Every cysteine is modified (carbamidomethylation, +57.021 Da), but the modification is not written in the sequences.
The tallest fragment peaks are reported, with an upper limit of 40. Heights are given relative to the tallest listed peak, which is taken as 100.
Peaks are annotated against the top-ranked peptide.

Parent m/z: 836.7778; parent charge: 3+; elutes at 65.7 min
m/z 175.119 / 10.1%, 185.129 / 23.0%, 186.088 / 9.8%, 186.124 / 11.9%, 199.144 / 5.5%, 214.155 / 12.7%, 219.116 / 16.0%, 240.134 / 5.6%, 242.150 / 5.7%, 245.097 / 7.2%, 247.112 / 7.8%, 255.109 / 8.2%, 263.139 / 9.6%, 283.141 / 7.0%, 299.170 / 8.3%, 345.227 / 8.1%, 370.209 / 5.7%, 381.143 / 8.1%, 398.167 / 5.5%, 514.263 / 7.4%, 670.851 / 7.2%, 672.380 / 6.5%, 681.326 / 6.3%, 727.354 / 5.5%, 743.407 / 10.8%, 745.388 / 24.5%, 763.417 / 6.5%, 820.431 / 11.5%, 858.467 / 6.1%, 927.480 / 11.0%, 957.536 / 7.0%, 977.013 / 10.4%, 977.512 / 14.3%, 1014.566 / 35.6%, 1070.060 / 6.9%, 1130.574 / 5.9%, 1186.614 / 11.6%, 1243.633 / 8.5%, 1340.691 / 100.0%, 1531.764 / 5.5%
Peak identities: none made
Ranking: not identified
Measured neutral mass: 2507.312 Da

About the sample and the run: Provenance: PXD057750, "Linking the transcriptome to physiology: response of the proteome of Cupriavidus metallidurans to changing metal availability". Taxon: Cupriavidus metallidurans CH34. Sample conditions: medium: Tris-buffered mineral salt medium with sodium gluconate. Proteolysis was carried out with trypsin. Spectra from Orbitrap Exploris 480, fragmentation method HCD.